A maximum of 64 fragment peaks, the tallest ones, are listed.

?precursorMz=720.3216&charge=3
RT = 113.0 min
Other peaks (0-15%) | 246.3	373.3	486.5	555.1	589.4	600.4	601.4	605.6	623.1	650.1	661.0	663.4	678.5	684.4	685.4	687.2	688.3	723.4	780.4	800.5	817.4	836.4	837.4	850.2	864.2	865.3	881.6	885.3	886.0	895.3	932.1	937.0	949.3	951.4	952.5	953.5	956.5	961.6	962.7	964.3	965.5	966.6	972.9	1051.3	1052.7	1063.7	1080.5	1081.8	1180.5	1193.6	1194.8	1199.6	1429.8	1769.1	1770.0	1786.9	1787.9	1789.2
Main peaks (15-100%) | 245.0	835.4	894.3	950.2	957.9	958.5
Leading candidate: TNYDEVIDTFDDMNLKPE
Posterior probability: 99%
PTMs: none; Molecular formula: C93H139N21O36S; Matched intensity: 45%; Bonds covered: 8 of 17; Protein: ATP-dependent RNA helicase eIF4A (tif1, P47943); Location: 12-29; Organism: Schizosaccharomyces pombe; Observed mass: 2157.943 Da
Ion assignments:
894.3	b15++
245.0	y2+
957.9	b16++
950.2	b8+
835.4	b7+
373.3	y3+
1787.9	b15+ 13C
949.3	b16-H2O++ or b16-NH3++
1786.9	b15+
1051.3	b9+
836.4	b7+ 13C
951.4	b8+ 13C
623.1	b5+
486.5	y4+
780.4	b13++
600.4	y5+
817.4	b7-H2O+
605.6	y10++
1180.5	b10-H2O+

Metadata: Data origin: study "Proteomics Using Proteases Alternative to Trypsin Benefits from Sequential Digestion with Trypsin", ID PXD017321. This one is from Schizosaccharomyces pombe OY26. Recorded for this sample: strain: oy26; material: whole cell lysate; extract: in-gel digest with GluC. Enzymatic digestion was performed using Glu-C. Setup: LTQ Orbitrap Elite, CID. Fragment tolerance: 0.5 m/z.